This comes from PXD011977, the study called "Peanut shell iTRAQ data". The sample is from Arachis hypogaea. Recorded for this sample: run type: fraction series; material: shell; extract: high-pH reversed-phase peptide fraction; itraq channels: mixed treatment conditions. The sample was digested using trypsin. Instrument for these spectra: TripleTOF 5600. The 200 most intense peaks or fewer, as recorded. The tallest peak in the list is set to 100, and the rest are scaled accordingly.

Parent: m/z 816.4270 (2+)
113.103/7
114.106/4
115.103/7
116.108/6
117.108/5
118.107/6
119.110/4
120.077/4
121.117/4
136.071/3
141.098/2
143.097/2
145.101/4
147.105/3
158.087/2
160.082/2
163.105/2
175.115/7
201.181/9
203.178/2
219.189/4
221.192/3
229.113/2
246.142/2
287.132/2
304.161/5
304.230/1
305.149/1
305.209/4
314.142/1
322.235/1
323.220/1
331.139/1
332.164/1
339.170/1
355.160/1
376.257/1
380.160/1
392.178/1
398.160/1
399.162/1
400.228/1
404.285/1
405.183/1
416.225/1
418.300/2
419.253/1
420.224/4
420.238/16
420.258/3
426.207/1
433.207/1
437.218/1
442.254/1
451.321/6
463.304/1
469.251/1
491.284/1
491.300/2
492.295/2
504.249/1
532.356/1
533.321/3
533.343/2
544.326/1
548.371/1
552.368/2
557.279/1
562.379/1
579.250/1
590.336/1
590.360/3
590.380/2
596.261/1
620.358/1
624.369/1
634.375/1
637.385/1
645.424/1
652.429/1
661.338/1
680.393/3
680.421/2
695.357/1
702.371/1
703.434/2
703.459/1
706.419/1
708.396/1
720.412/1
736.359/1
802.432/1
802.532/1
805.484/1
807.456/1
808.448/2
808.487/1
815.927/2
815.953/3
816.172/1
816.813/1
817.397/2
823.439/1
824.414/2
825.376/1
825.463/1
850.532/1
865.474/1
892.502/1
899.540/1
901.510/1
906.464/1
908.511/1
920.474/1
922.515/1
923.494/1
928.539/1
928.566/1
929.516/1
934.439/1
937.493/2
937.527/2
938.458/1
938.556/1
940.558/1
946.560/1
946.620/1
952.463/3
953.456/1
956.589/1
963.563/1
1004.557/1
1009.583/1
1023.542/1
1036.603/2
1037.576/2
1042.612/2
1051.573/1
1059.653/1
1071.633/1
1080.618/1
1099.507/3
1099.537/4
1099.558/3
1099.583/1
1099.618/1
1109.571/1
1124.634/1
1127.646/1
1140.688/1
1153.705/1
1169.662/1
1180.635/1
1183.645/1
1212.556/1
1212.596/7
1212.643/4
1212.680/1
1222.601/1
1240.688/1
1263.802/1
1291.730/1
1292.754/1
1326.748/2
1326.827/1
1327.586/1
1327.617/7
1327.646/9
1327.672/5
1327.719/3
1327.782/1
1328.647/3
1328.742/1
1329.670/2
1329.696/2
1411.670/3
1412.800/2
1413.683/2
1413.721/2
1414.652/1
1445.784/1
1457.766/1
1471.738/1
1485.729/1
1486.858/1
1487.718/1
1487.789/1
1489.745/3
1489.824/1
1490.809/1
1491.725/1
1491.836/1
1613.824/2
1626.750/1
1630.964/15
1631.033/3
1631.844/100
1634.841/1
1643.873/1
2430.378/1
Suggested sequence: (+304.21)-DIFQEVYEER (90%)
Modified residues: an iTRAQ 8-plex tag on the N-terminus; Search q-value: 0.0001; Precursor neutral mass: 1630.839 Da; Residues whose order the peaks leave open: E9-R10
Fragment annotation:
420.238 → b1
1212.596 → y9
113.103 → tag reporter
115.103 → tag reporter
116.108 → tag reporter
118.107 → tag reporter
117.108 → tag reporter
304.161 → y2
114.106 → tag reporter
121.117 → tag reporter
119.110 → tag reporter
533.321 → b2
1099.507 → y8
680.393 → b3
937.493 → b5
287.132 → y2-NH3
808.448 → b4
596.261 → y4
920.474 → b5-NH3
339.170 → y5-H2O++
433.207 → y3